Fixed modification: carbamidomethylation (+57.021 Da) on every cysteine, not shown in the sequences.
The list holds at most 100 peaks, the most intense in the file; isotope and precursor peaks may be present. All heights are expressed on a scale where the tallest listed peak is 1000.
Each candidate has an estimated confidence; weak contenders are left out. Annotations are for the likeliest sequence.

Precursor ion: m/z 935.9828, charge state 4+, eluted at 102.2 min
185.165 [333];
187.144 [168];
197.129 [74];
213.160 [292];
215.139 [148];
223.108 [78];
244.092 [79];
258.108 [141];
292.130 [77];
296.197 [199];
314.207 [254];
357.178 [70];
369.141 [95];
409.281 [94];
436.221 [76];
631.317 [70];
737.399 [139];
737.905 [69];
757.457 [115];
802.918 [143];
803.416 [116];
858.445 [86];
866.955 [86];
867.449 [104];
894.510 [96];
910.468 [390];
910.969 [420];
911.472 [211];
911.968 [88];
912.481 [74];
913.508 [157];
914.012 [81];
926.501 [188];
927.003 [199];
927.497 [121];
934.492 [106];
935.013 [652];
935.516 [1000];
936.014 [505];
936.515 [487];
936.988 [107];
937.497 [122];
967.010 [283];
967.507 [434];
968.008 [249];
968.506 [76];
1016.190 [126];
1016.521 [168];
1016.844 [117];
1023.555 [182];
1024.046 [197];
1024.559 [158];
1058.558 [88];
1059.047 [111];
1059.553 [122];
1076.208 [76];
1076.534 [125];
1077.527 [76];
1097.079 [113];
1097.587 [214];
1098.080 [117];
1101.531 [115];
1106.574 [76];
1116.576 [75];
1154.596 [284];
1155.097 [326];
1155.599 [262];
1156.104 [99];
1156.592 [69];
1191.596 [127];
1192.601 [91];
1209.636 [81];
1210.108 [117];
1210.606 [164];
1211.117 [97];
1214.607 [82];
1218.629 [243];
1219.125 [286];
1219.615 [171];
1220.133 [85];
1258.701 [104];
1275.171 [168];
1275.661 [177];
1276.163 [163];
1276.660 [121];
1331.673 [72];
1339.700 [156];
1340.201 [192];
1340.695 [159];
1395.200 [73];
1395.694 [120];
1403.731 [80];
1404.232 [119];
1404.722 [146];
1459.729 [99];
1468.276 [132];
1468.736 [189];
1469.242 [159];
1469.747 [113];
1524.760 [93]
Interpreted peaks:
- y7, 757.457
- y8, 894.510
- y11, 1258.701
- y13^2, 737.399
- y14^2, 802.918
- y15^2, 866.955
- y16^2, 910.468
- y17^2, 967.010
- y18^2, 1023.555
- y19^2, 1097.079
- y20^2, 1154.596
- y21^2, 1218.629
- y22^2, 1275.171
- y23^2, 1339.700
- y24^2, 1403.731
- y27^3, 1076.208
- y31^4, 910.969
- b2, 213.160
- b3, 314.207
- b10, 1191.596
- y15-NH3^2, 858.445
- y21-H2O^2, 1209.636
- y21-NH3^2, 1210.108
- y24-NH3^2, 1395.200
- y25-NH3^2, 1459.729
- b3-H2O, 296.197
- b4-H2O, 409.281
- a2, 185.165
- internal IT-CO, 187.144
- internal IT-H2O, 197.129
- internal IT, 215.139
- internal QD, 244.092
- internal QE, 258.108
- internal YQ, 292.130
- internal LQD, 357.178
- y13^2 13C, 737.905
- y14^2 13C, 803.416
- y17^2 13C, 967.507
- y17^2 13C2, 968.008
- y17^2 13C3, 968.506
- y27^3 13C, 1076.534
- y19^2 13C, 1097.587
- y19^2 13C2, 1098.080
- y20^2 13C, 1155.097
- y20^2 13C2, 1155.599
- y20^2 13C3, 1156.104
- b10 13C, 1192.601
- y21-NH3^2 13C, 1210.606
- y21-NH3^2 13C2, 1211.117
- y21^2 13C, 1219.125
- y23^2 13C, 1340.201
- y23^2 13C2, 1340.695
- y24-NH3^2 13C, 1395.694
- y24^2 13C, 1404.232
- y24^2 13C2, 1404.722
Candidate: VITLSYQEQELQDFLLSQMSQHQVHAVQQLAK with an M+1 precursor
Confidence: 90%
Modified residues: none | Intensity explained: 54% | Species: Homo sapiens | Measured neutral mass: 3739.902 Da (M+1 peak) | Order taken from the database: L4-S5, Y6-E8, S20-Q21, H22-V24, A26-K32

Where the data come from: Taxonomy: Homo sapiens. Experimental condition: strain: NB4; material: cells; medium: RPMI-1640; method: label-free nanoLC-MS/MS, Q Exactive, Top10 HCD. Proteolysis: trypsin. Fragment ions were generated by HCD.